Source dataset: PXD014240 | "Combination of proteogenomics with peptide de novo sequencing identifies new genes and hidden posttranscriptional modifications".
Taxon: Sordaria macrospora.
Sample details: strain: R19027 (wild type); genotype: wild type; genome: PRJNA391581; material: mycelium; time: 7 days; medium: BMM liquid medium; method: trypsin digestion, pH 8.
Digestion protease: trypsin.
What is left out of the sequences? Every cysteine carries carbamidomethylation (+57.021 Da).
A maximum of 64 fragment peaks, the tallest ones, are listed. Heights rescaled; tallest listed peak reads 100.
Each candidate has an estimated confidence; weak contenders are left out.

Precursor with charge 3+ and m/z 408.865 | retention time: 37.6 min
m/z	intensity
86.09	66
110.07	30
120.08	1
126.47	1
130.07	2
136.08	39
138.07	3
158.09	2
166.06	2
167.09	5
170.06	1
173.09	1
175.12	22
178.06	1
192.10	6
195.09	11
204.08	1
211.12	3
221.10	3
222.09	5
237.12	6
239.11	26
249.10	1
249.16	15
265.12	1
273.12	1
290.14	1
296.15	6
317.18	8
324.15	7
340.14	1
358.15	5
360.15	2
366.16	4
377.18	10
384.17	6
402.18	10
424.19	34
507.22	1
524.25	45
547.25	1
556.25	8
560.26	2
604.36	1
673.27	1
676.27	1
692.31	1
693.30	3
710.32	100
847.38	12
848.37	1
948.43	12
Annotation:
* 175.12 = y1
* 290.14 = y2
* 377.18 = y3
* 524.25 = y4
* 710.32 = y5
* 847.38 = y6
* 424.19 = y6++
* 948.43 = y7
* 556.25 = y8++
* 158.09 = y1-NH3
* 273.12 = y2-NH3
* 360.15 = y3-NH3
* 507.22 = y4-NH3
* 692.31 = y5-H2O
* 693.30 = y5-NH3
* 547.25 = y8-H2O++
* 249.16 = a2
* 211.12 = int. TH-CO
* 221.10 = int. TH-H2O
* 237.12 = int. YT-CO
* 239.11 = int. TH
* 265.12 = int. YT
* 296.15 = int. HW-CO
* 324.15 = int. HW
* 384.17 = int. YTH-H2O
* 402.18 = int. YTH
* 110.07 = imm. H
* 120.08 = imm. F
* 136.08 = imm. Y
Putative peptide: LYTHWFSDR
Conf.: secure, 99%
Theoretical neutral mass: 1223.5724 Da; Bond coverage: 8 of 8; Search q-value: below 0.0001; Protein match: Amine oxidase domain-containing protein (SMACR_03182, A0A8S9A187); Protein positions: 125-133; Observed mass: 1223.573 Da